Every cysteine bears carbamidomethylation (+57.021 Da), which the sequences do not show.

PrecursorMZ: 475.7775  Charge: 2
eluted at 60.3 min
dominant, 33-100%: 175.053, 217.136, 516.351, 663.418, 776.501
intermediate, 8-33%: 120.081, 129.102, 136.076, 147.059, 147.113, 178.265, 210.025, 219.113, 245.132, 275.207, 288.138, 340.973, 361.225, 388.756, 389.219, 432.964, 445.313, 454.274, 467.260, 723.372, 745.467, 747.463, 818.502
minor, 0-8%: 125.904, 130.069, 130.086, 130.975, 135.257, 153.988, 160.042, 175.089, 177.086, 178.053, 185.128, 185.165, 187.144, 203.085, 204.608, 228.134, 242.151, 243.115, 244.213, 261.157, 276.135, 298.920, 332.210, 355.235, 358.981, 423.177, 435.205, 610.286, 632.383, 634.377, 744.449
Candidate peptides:
1) [Carbamyl]-MIFAGIKK (90%)
Molecular formula: C44H75N11O10S
Theoretical neutral mass: 949.5419 Da
Bond coverage: 6 of 7
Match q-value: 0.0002
Observed mass: 949.540 Da
Residues whose order the peaks leave open: G5-I6
Identified fragments:
120.081 Imm-F
129.102 y1-H2O
130.086 y1-NH3
147.059 a1
147.113 y1
175.053 b1
219.113 int(FA)
242.151 int(AGI)
275.207 y2
276.135 int(FAG)
288.138 b2
332.210 y6++
388.756 y7++
389.219 int(IFAG)
435.205 b3
445.313 y4
467.260 prec-NH3++
516.351 y5
663.418 y6
776.501 y7

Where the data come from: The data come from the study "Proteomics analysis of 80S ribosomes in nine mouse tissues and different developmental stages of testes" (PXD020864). Sample organism: Mus musculus. Experimental condition: material: brain; time: adult; extract: 80S ribosome (monosome) proteins. The digest was prepared with trypsin. MS2 spectra: HCD, acquired on Orbitrap Fusion Lumos.